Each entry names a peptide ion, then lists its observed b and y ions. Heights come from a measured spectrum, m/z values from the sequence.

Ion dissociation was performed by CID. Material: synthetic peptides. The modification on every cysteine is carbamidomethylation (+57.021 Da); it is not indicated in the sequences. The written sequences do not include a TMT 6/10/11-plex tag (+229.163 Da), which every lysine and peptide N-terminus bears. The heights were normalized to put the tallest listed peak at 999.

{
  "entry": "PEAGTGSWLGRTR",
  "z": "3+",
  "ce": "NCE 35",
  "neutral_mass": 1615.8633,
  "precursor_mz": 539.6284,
  "mz": [175.119,216.638,245.148,276.167,301.690,327.223,394.730,432.268,438.246,456.266,466.757,489.289,517.281,527.303,545.791,581.310,584.324,602.373,645.831,671.359,685.372,721.883,742.393,788.453,829.425,875.485,932.506,1015.505,1128.589,1185.610],
  "intensity": [86,21,32,86,86,21,183,32,118,440,86,333,129,365,32,999,226,215,183,376,301,870,279,54,580,21,11,172,21,11],
  "annotation": ["y1","y3++","y4++","y2","y5++","b1","y6++","y3","y7++","b2","y8++","y4","y9++","b3","y10++","y11++","b4","y5","y12++","b11++","b5","b12++","b6","y6","b7","y7","y8","b8","b9","b10"]
}

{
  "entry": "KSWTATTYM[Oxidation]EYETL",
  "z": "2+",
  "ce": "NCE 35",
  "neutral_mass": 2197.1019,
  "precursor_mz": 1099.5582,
  "mz": [587.428,617.863,674.460,699.395,772.913,801.333,837.434,860.539,918.966,961.587,983.487,1032.624,1034.011,1133.672,1234.720,1397.783,1544.818,1673.861],
  "intensity": [50,60,20,120,100,10,460,50,280,100,999,120,370,110,90,120,30,30],
  "annotation": ["b1","b7++","b2","b8++","b9++","y6","b10++","b3","b11++","b4","b12++","b5","b13++","b6","b7","b8","b9","b10"]
}

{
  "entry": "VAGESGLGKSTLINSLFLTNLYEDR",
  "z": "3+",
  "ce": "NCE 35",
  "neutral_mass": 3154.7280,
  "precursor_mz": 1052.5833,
  "mz": [329.239,400.276,419.188,457.297,512.259,582.252,585.793,586.340,629.382,642.335,672.898,673.372,695.336,723.422,730.393,779.964,809.379,836.506,843.477,855.957,893.527,900.499,906.481,910.427,937.043,949.997,993.585,1023.511,1067.120,1123.662,1128.625,1157.136,1170.579,1174.186,1213.678,1231.207,1242.189,1257.757,1283.663,1285.705,1287.749,1344.789,1350.226,1369.281,1370.695,1378.737,1414.256,1433.802,1445.836,1484.738,1491.315,1558.921,1597.822,1672.005,1710.906,1786.047,1811.954,1873.079,1898.986,1986.164],
  "intensity": [120,100,40,40,10,100,20,250,260,40,150,200,70,450,110,719,210,899,200,10,999,70,20,390,509,40,689,430,649,500,40,300,579,190,100,200,180,60,220,519,360,50,20,80,390,380,889,270,40,629,539,50,320,90,100,40,80,10,140,10],
  "annotation": ["b1","b2","y3","b3","y8++","y4","y9++","b4","b9++","y10++","b10++","b5","y5","b11++","b6","b12++","y6","b13++","b7","y14++","b14++","b8","y15++","y7","b15++","y16++","b16++","y8","b17++","b18++","y17++","y18++","y9","b19++","y19++","b20++","y20++","b9","y10","y21++","b21++","b10","y22++","b22++","y11","y23++","y24++","b23++","b11","y12","b24++","b12","y13","b13","y14","b14","y15","b15","y16","b16"]
}

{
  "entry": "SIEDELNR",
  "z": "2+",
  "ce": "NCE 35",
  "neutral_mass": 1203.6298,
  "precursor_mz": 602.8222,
  "mz": [175.119,289.162,317.202,402.246,430.286,531.289,559.329,646.315,674.356,775.358,803.398,888.442,916.482,1030.525],
  "intensity": [40,30,60,260,50,949,210,130,999,90,380,90,140,150],
  "annotation": ["y1","y2","b1","y3","b2","y4","b3","y5","b4","y6","b5","y7","b6","b7"]
}

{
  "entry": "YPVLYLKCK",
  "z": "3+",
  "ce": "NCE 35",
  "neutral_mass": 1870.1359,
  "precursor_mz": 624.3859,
  "mz": [376.276,393.234,447.286,503.828,536.306,585.359,589.355,641.901,668.426,691.436,702.439,739.962,748.441,865.502,893.564,978.586,1006.648,1169.712],
  "intensity": [30,190,40,40,80,100,30,80,70,20,50,999,20,30,40,20,30,20],
  "annotation": ["y1","b1","y3++","y4++","y2","y5++","b3","y6++","b7++","y7++","b4","y8++","b8++","b5","y3","b6","y4","y5"]
}

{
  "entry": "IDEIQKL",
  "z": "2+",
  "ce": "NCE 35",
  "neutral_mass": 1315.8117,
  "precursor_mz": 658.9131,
  "mz": [343.254,458.281,489.360,587.324,593.366,617.418,700.408,730.502,828.466,859.545,974.572],
  "intensity": [230,919,230,390,999,280,210,360,180,729,529],
  "annotation": ["b1","b2","y2","b3","b6++","y3","b4","y4","b5","y5","y6"]
}

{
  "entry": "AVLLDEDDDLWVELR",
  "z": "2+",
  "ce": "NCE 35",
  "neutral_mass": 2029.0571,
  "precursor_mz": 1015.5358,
  "mz": [288.203,301.207,400.276,417.246,513.360,516.314,626.444,702.393,741.471,759.360,815.477,870.513,930.504,985.540,1045.531,1100.567,1160.558,1215.594,1289.601,1328.678,1404.628,1514.758,1517.712,1613.826,1630.796,1729.864,1742.869,1855.953],
  "intensity": [50,90,340,40,380,60,290,120,869,10,999,150,629,490,500,450,170,839,789,310,509,140,370,120,340,180,210,70],
  "annotation": ["y2","b1","b2","y3","b3","y4","b4","y5","b5","y12++","y6","b6","y7","b7","y8","b8","y9","b9","y10","b10","y11","b11","y12","b12","y13","y14","b13","b14"]
}

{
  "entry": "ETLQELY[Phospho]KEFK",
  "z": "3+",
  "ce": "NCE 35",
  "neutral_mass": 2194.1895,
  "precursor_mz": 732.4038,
  "mz": [359.213,376.276,460.260,505.326,523.344,573.345,626.841,652.387,683.383,701.403,772.412,811.933,830.446,836.934,868.475,910.468,918.999,943.530,1009.645,1186.559,1252.674,1365.758],
  "intensity": [270,410,220,230,569,270,210,310,999,480,350,60,539,739,310,410,809,320,150,90,20,10],
  "annotation": ["b1","y1","b2","y4++","y2","b3","y5++","y3","y6++","b4","b8++","y8++","b5","b9++","y9++","b10++","y10++","b6","y4","b7","y5","y6"]
}

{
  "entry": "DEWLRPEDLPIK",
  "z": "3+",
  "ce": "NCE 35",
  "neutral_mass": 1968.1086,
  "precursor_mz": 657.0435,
  "mz": [293.710,345.197,376.276,465.256,474.240,489.360,513.782,578.303,586.413,598.864,635.817,660.319,692.359,699.497,740.885,748.445,773.403,797.427,812.967,814.524,929.504,1040.619,1155.600,1270.627],
  "intensity": [10,60,90,120,60,30,10,90,210,10,999,10,80,390,30,110,30,50,140,50,10,70,10,20],
  "annotation": ["y3++","b1","y1","b5++","b2","y2","b6++","b7++","y3","y8++","b8++","b3","b9++","y4","b10++","y10++","b4","b11++","y11++","y5","b5","y7","b7","b8"]
}

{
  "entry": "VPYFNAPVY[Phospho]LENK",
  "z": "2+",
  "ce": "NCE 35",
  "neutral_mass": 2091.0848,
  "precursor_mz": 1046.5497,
  "mz": [329.239,376.276,426.291,490.319,537.775,586.302,589.355,619.361,621.820,678.842,732.445,736.423,752.376,833.908,850.466,882.434,921.503,975.475,1018.556,1074.543,1117.624,1171.596,1242.633,1356.676,1360.654,1473.738,1503.745,1602.781,1666.808,1716.824,1763.861],
  "intensity": [390,639,40,210,20,50,150,130,70,70,140,170,30,120,410,350,549,450,639,140,60,999,380,210,80,100,220,80,230,140,669],
  "annotation": ["b1","y1","b2","y2","y6++","y7++","b3","y3","y8++","y9++","y4","b4","y10++","y11++","b5","y12++","b6","y5","b7","y6","b8","y7","y8","y9","b9","b10","y10","b11","y11","b12","y12"]
}